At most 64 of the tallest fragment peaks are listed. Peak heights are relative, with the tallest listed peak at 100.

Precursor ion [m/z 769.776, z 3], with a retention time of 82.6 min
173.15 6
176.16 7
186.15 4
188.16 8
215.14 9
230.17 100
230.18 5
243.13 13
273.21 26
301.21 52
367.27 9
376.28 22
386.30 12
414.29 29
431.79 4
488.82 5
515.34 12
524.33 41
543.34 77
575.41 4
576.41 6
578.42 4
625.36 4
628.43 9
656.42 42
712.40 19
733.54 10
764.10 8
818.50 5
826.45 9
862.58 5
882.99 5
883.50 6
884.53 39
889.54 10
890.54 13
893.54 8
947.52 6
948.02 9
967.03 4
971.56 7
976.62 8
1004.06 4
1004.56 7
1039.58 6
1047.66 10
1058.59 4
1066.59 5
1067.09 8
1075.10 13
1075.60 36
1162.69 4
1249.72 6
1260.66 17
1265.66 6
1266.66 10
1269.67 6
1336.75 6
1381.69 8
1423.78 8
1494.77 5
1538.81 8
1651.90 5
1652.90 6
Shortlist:
1. [TMT6plex]-AIEILDSSSDANEK[TMT6plex]K[TMT6plex] 99%
Mods: a TMT 6/10/11-plex tag on the N-terminus, a TMT 6/10/11-plex tag on K14 and a TMT 6/10/11-plex tag on K15; Chemical formula: C91[13C]12H174N21[15N]3O34; Theoretical neutral mass: 2306.2938 Da; Explained intensity: 78%; Bond coverage: 14 of 14; Protein: LexA repressor (lexA, B8FWD3); Location: 66-80; Observed mass: 2306.306 Da
Interpreted peaks:
173.15 6 none
176.16 7 none
186.15 4 none
188.16 8 none
215.14 9 internal IE-CO
230.17 100 whole tag
230.18 5 none
243.13 13 internal IE
273.21 26 a1
301.21 52 b1
367.27 9 y2++
376.28 22 y1
386.30 12 a2
414.29 29 b2
431.79 4 y3++
488.82 5 y4++
515.34 12 a3
524.33 41 y5++
543.34 77 b3
575.41 4 none
576.41 6 none
578.42 4 none
625.36 4 y7++
628.43 9 a4
656.42 42 b4
712.40 19 y9++
733.54 10 y2
764.10 8 p-NH3+++
818.50 5 none
826.45 9 y11++
862.58 5 y3
882.99 5 y12++
883.50 6 y12++ M+1
884.53 39 b6
889.54 10 none
890.54 13 none
893.54 8 none
947.52 6 y13++
948.02 9 y13++ M+1
967.03 4 none
971.56 7 b7
976.62 8 y4
1004.06 4 y14++
1004.56 7 y14++ M+1
1039.58 6 none
1047.66 10 y5
1058.59 4 b8
1066.59 5 none
1067.09 8 none
1075.10 13 none
1075.60 36 none
1162.69 4 y6
1249.72 6 y7
1260.66 17 b10
1265.66 6 none
1266.66 10 none
1269.67 6 none
1336.75 6 y8
1381.69 8 none
1423.78 8 y9
1494.77 5 none
1538.81 8 y10
1651.90 5 y11
1652.90 6 y11 M+1

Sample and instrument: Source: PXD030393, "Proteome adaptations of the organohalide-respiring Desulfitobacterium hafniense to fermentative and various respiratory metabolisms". In terms of species, the sample is from Desulfitobacterium hafniense DCB-2. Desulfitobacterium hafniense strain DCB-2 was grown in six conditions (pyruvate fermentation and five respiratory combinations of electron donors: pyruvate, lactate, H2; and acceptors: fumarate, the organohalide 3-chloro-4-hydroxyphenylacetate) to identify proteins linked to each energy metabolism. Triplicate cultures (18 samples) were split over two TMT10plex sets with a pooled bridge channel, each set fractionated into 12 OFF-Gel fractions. The sample: strain: DCB-2; material: cells; extract: OFF-Gel peptide fraction; fraction: 01. Proteolysis: trypsin. Mass spectrometer Orbitrap Fusion Lumos, fragmentation HCD.